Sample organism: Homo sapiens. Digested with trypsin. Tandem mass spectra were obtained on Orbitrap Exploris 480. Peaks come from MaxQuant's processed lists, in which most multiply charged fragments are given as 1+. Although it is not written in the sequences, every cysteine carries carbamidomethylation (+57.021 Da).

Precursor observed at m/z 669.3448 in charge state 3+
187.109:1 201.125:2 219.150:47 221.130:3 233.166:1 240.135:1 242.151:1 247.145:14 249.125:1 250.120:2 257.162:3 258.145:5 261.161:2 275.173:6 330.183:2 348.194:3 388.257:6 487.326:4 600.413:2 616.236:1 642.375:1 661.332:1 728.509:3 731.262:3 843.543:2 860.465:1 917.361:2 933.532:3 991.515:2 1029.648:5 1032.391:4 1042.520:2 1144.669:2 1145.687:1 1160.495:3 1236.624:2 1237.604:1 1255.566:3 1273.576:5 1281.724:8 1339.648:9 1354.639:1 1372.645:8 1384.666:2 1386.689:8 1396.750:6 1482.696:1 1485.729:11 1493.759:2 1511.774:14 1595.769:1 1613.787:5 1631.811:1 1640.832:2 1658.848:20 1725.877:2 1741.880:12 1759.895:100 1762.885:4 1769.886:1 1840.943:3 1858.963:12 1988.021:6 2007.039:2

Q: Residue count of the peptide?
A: Residues: 17.

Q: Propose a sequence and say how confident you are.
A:
  FVTFDDHDSVDKIVIQK, almost certain, 99%

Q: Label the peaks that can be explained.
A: 187.109 = SV internal; 201.125 = VT internal; 219.150 = a2; 221.130 = TF-CO internal; 242.151 = IQ internal; 247.145 = b2; 249.125 = TF internal; 257.162 = y2-H2O; 258.145 = y2-NH3; 275.173 = y2; 330.183 = b3-H2O; 348.194 = b3; 388.257 = y3; 487.326 = y4; 600.413 = y5; 728.509 = y6; 843.543 = y7; 1144.669 = y10; 1281.724 = y11; 1396.750 = y12; 1493.759 = y13-H2O; 1511.774 = y13; 1640.832 = y14-H2O; 1658.848 = y14; 1741.880 = y15-H2O; 1759.895 = y15; 1840.943 = y16-H2O; 1858.963 = y16